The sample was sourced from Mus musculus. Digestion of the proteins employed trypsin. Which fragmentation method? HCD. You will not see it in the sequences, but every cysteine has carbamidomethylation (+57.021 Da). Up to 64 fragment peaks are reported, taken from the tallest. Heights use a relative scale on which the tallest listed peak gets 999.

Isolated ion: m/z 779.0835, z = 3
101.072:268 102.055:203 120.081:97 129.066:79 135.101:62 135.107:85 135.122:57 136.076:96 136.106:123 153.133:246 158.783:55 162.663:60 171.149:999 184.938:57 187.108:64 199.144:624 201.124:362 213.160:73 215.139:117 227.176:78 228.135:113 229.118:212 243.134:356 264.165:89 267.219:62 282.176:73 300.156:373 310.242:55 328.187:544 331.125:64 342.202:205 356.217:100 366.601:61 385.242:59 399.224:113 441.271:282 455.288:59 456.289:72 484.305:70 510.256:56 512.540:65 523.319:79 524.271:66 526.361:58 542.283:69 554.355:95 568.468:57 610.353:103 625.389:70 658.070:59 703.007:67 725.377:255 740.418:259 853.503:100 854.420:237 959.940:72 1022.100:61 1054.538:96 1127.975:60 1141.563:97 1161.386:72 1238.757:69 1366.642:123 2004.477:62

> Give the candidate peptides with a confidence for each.
VVELLADIVQNSSLEDSQIEK(+6), probability 99%

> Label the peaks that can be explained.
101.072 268 imm(Q)
102.055 203 imm(E)
120.081 97 ?
129.066 79 ?
135.101 62 ?
135.107 85 ?
135.122 57 y(1)-H2O
136.076 96 ?
136.106 123 y(1)-NH3
153.133 246 y(1)
158.783 55 ?
162.663 60 ?
171.149 999 a(2)
184.938 57 ?
187.108 64 ?
199.144 624 b(2)
201.124 362 internal-SL
213.160 73 internal-IV
215.139 117 internal-EL-CO
227.176 78 internal-LL
228.135 113 internal-VQ
229.118 212 internal-VE
243.134 356 internal-EL
264.165 89 y(2)-H2O
267.219 62 ?
282.176 73 y(2)
300.156 373 internal-LAD
310.242 55 ?
328.187 544 b(3)
331.125 64 internal-DSQ
342.202 205 internal-VEL
356.217 100 internal-ELL
366.601 61 ?
385.242 59 ?
399.224 113 internal-ADIV
441.271 282 b(4)
455.288 59 internal-VELL
456.289 72 ?
484.305 70 ?
510.256 56 ?
512.540 65 ?
523.319 79 y(4)
524.271 66 ?
526.361 58 a(5)
542.283 69 ?
554.355 95 b(5)
568.468 57 ?
610.353 103 y(5)
625.389 70 b(6)
658.070 59 ?
703.007 67 ?
725.377 255 y(6)
740.418 259 b(7)
853.503 100 b(8)
854.420 237 y(7)
959.940 72 ?
1022.100 61 ?
1054.538 96 y(9)
1127.975 60 ?
1141.563 97 y(10)
1161.386 72 ?
1238.757 69 ?
1366.642 123 y(12)-NH3
2004.477 62 ?

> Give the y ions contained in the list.
y1, y2, y4, y5, y6, y7, y9 and y10.

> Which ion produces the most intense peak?
The identity of the m/z 171.149 peak is a(2): the first 2 residues (VV), charge 1+, minus CO.

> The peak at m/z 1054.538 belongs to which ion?
Identity of m/z 1054.538: y(9) - the last 9 residues (SLEDSQIEK), charge 1+.

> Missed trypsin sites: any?
Zero.